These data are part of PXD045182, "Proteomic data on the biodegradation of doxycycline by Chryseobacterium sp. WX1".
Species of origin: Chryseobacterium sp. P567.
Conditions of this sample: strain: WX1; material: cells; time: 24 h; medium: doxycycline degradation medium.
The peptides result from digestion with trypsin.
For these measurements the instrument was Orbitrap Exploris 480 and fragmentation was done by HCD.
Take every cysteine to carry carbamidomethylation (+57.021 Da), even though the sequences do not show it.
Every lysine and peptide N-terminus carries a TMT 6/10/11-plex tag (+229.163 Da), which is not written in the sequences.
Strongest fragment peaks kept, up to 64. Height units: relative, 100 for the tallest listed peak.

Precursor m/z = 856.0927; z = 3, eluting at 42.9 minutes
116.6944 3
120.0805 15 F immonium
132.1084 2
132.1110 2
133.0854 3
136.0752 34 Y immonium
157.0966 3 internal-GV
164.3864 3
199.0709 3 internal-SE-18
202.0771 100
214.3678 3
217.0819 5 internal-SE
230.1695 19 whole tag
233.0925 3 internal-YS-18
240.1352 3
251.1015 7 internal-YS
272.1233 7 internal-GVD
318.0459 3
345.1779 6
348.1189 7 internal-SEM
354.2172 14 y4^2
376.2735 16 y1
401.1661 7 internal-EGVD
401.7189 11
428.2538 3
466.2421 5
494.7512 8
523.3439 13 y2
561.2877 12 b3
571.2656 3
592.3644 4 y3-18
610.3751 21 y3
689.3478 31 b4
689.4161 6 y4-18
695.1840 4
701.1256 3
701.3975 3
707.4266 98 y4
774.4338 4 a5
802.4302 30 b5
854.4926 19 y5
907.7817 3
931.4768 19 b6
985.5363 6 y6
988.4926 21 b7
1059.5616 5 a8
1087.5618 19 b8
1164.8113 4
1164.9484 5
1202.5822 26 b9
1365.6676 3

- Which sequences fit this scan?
  AMEQIEGVDYSEMFPSFK - 0.99

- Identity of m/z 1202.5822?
  The signal at m/z 1202.5822 corresponds to b9, namely the first 9 residues (AMEQIEGVD), charge 1+.

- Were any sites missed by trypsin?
  The peptide contains none.

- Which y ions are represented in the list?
  y1, y2, y3, y4, y5 and y6.

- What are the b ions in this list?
  b3, b4, b5, b6, b7, b8 and b9.